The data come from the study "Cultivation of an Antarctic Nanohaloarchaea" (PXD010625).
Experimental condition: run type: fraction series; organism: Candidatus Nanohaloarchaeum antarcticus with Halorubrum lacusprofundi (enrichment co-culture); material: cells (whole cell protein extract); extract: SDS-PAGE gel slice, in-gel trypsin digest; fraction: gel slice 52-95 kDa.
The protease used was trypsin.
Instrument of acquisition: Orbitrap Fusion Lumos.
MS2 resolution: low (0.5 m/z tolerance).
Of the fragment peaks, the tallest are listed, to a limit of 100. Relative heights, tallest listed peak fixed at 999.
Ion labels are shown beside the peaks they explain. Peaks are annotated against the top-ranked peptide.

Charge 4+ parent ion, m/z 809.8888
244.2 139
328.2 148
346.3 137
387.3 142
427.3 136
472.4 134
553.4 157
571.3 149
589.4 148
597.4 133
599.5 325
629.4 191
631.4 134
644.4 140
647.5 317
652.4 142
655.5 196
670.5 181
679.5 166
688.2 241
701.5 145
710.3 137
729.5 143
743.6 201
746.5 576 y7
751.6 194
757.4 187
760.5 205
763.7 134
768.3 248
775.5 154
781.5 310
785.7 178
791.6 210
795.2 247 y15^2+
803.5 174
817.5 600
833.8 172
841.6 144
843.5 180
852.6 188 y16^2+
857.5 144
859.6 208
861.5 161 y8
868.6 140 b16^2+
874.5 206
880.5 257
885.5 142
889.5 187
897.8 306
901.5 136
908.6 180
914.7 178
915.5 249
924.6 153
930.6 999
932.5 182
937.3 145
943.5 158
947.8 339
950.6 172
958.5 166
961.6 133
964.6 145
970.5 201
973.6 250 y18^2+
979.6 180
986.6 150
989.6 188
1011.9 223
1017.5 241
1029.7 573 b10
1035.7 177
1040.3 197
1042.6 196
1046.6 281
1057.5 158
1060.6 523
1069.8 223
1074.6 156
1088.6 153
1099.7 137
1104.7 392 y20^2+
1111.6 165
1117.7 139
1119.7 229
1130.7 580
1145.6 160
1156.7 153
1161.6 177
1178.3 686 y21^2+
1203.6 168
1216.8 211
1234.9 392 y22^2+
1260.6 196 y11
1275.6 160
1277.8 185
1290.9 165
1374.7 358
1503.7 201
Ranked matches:
1) ASEEAPAIIFFDEIDSIAGKRDDGGDVENR: 90%
Mods: none
Calculated monoisotopic mass: 3235.5269 Da
Precursor mass error: -0.3 ppm
Order taken from the database: A1-I8, F11-D12, E13-I14, I17-G19, K20-D22, G24-R30